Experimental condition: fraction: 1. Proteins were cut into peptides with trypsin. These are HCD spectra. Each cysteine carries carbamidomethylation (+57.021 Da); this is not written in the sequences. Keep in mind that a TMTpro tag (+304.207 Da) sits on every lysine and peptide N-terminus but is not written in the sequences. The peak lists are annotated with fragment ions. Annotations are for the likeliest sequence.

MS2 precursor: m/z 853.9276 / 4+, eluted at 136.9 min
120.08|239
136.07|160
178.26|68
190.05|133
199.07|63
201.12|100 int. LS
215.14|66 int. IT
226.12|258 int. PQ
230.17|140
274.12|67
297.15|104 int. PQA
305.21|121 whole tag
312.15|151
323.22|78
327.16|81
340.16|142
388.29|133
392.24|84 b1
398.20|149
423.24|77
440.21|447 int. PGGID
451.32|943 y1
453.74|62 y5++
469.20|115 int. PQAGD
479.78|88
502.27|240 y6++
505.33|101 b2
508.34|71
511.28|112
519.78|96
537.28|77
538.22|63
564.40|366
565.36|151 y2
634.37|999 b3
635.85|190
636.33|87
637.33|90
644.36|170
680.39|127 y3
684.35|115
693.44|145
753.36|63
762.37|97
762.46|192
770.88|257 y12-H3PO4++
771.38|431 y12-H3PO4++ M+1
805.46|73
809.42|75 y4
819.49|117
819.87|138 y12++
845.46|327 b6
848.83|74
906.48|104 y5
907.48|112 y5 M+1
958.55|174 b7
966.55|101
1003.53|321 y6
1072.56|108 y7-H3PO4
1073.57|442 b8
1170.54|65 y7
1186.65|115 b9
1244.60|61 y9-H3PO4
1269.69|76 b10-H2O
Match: SIEPGGIDITLSSSLPQAGDS(+79.97)PPEDNK
P(correct): 98%
Chemical formula: C131[13C]14H237N32[15N]4O55P | Bond coverage: 15 of 26 | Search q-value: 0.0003 | Measured neutral mass: 3411.681 Da